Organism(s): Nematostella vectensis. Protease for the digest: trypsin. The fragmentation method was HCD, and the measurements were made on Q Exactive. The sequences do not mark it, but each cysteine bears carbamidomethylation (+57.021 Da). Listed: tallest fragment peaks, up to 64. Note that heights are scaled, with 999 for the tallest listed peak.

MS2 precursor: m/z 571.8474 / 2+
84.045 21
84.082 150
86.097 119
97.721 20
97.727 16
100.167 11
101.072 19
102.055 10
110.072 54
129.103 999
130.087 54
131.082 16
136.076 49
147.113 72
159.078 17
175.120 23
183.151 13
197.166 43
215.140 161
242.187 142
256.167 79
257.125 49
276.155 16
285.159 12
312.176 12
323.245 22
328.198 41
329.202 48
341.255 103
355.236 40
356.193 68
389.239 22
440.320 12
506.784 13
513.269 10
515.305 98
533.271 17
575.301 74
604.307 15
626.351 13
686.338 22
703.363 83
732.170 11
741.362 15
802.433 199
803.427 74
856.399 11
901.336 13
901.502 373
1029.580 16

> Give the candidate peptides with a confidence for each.
* IKVVQGELEK, 99%

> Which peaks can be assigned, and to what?
E-H2O immonium = 84.045, K-NH3 immonium = 84.082, L/I immonium = 86.097, Q immonium = 101.072, E immonium = 102.055, y1-H2O = 129.103, y1-NH3 = 130.087, y1 = 147.113, b2 = 242.187, y2 = 276.155, b3-H2O = 323.245, b3 = 341.255, y3 = 389.239, b4 = 440.320, y9-NH3^2 = 506.784, y9^2 = 515.305, y5 = 575.301, y6-NH3 = 686.338, y6 = 703.363, y7 = 802.433, y8 = 901.502, y9 = 1029.580

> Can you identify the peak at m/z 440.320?
The annotation at m/z 440.320 is b4, which stands for the first 4 residues (IKVV), charge 1+.